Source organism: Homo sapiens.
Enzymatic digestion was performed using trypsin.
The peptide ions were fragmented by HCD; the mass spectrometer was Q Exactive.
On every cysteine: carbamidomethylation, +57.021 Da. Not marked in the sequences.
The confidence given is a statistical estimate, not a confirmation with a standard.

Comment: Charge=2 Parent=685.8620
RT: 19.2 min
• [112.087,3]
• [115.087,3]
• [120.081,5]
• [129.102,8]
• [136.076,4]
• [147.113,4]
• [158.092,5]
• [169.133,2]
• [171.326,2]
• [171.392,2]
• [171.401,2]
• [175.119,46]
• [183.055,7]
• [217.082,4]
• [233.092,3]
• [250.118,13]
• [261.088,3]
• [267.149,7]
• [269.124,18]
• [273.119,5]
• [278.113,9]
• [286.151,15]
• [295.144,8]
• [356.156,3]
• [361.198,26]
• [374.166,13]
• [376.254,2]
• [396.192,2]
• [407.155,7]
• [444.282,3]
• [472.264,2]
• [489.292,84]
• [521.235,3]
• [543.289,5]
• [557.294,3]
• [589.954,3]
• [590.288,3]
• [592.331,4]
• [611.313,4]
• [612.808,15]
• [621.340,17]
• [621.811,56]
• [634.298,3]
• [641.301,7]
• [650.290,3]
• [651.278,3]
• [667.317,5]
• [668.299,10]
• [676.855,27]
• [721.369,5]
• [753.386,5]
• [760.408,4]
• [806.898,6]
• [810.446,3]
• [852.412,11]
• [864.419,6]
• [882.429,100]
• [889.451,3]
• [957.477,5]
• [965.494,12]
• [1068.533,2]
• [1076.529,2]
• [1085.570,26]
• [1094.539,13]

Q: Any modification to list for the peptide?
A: None to report.

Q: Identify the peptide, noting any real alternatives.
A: ERPVEVGDWRK
Certainty: almost certain

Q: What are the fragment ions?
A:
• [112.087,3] [immonium R-NH3]
• [115.087,3] [unknown]
• [120.081,5] [unknown]
• [129.102,8] [y1-H2O]
• [136.076,4] [unknown]
• [147.113,4] [y1]
• [158.092,5] [unknown]
• [169.133,2] [unknown]
• [171.326,2] [unknown]
• [171.392,2] [unknown]
• [171.401,2] [unknown]
• [175.119,46] [unknown]
• [183.055,7] [unknown]
• [217.082,4] [unknown]
• [233.092,3] [unknown]
• [250.118,13] [unknown]
• [261.088,3] [unknown]
• [267.149,7] [unknown]
• [269.124,18] [b2-NH3]
• [273.119,5] [unknown]
• [278.113,9] [unknown]
• [286.151,15] [b2]
• [295.144,8] [unknown]
• [356.156,3] [unknown]
• [361.198,26] [unknown]
• [374.166,13] [unknown]
• [376.254,2] [unknown]
• [396.192,2] [unknown]
• [407.155,7] [unknown]
• [444.282,3] [unknown]
• [472.264,2] [y3-NH3]
• [489.292,84] [y3]
• [521.235,3] [unknown]
• [543.289,5] [y9²⁺]
• [557.294,3] [unknown]
• [589.954,3] [unknown]
• [590.288,3] [unknown]
• [592.331,4] [unknown]
• [611.313,4] [b5]
• [612.808,15] [b10²⁺]
• [621.340,17] [y10²⁺]
• [621.811,56] [unknown]
• [634.298,3] [unknown]
• [641.301,7] [unknown]
• [650.290,3] [unknown]
• [651.278,3] [unknown]
• [667.317,5] [unknown]
• [668.299,10] [unknown]
• [676.855,27] [precursor-H2O²⁺]
• [721.369,5] [unknown]
• [753.386,5] [unknown]
• [760.408,4] [y6]
• [806.898,6] [unknown]
• [810.446,3] [unknown]
• [852.412,11] [unknown]
• [864.419,6] [b8-H2O]
• [882.429,100] [b8]
• [889.451,3] [y7]
• [957.477,5] [unknown]
• [965.494,12] [unknown]
• [1068.533,2] [unknown]
• [1076.529,2] [unknown]
• [1085.570,26] [y9]
• [1094.539,13] [unknown]

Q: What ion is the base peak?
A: m/z 882.429: b8, the first 8 residues (ERPVEVGD), charge 1+.

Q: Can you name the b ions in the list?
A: b2, b5, b8 and b10.